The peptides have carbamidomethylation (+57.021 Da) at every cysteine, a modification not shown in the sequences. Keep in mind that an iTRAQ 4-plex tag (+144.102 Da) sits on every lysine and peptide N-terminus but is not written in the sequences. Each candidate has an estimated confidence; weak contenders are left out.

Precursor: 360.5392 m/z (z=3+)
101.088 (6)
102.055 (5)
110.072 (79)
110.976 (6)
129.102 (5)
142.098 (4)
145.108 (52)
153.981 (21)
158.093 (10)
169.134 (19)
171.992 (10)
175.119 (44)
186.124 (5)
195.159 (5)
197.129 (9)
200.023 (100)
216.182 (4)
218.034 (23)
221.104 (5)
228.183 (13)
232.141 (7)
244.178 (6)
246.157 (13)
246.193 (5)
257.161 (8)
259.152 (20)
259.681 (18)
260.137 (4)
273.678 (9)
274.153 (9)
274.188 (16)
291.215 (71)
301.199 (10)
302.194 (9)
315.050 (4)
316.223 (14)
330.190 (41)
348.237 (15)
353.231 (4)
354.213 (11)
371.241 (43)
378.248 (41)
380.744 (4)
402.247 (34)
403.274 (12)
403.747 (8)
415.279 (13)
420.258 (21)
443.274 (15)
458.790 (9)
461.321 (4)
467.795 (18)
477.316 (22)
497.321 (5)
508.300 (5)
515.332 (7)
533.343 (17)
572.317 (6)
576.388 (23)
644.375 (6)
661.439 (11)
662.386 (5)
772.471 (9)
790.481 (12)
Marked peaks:
mz,ion
175.12,y1 +R
274.19,y2 +V
371.24,y3 +P
186.12,y3(2+)
508.30,y4 +H
259.15,b1 +N
330.19,b2 +A
443.27,b3 +I
572.32,b4 +E
158.09,y1-NH3
257.16,y2-NH3
353.23,y3-H2O
354.21,y3-NH3
302.19,a2
415.28,a3
102.06,E immonium
110.07,H immonium
145.11,intact tag
Peptide matches:
1) NAIEHPVR (high, 99%)
Modifications: only the fixed ones
Formula: C44[13C]3H78N15[15N]O13
Mass error: -4.4 ppm
Backbone bonds with an ion: 7 of 7
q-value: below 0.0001
Taxon: Mus musculus
Order taken from the database: none

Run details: The sample derives from Mus musculus. Sample details: material: sperm; itraq mix: Cmtm4 knockout and wild type. The peptides result from digestion with trypsin. Data were collected on Q Exactive.